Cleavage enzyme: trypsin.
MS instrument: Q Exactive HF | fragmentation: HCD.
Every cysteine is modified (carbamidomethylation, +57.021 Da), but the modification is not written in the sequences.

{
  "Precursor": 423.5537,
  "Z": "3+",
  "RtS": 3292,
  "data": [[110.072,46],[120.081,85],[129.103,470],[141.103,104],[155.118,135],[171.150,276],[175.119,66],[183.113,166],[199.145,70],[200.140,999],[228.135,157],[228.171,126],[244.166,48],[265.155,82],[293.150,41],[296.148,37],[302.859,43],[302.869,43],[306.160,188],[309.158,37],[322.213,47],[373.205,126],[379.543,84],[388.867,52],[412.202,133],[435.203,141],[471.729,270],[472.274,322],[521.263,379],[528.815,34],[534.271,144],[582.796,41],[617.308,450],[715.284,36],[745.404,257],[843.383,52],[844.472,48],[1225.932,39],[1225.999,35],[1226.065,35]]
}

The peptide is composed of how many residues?
Residues: 10.

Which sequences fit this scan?
NIVVKT[Phospho]VEMR (confidence 0.99)

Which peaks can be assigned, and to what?
VV-28 internal at 171.150; y1 at 175.119; VV internal at 199.145; a2 at 200.140; b2 at 228.135; VK internal at 228.171; y2 at 306.160; y5-98^2+ at 309.158; y6-98^2+ at 373.205; y3 at 435.203; y7^2+ at 471.729; y8-98^2+ at 472.274; y8^2+ at 521.263; y9-98^2+ at 528.815; y4 at 534.271; y5-98 at 617.308; y5 at 715.284; y6-98 at 745.404; y6 at 843.383; y7-98 at 844.472

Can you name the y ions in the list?
y1, y2, y3, y4, y5, y6, y7 and y8.